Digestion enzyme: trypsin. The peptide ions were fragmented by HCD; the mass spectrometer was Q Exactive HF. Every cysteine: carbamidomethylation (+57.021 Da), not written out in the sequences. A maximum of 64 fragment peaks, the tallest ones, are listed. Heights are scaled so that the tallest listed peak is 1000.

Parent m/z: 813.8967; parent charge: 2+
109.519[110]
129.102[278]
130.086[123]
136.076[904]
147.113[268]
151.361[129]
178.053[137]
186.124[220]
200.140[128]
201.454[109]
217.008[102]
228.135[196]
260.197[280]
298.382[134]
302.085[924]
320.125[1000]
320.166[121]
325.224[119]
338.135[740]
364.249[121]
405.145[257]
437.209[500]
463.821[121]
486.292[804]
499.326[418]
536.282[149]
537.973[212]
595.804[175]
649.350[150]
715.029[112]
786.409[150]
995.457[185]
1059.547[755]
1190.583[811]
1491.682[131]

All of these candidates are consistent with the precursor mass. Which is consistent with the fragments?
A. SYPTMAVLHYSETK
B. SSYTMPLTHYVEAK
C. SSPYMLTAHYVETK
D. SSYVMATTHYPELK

D

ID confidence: 0.99
Identified fragments:
y1-H2O	129.102
y1-NH3	130.086
imm. Y	136.076
y1	147.113
y2	260.197
b3-H2O	320.125
b3	338.135
b4	437.209
y4	486.292
y10(2+)	595.804
y5	649.350
y6	786.409
y9	1059.547
y10	1190.583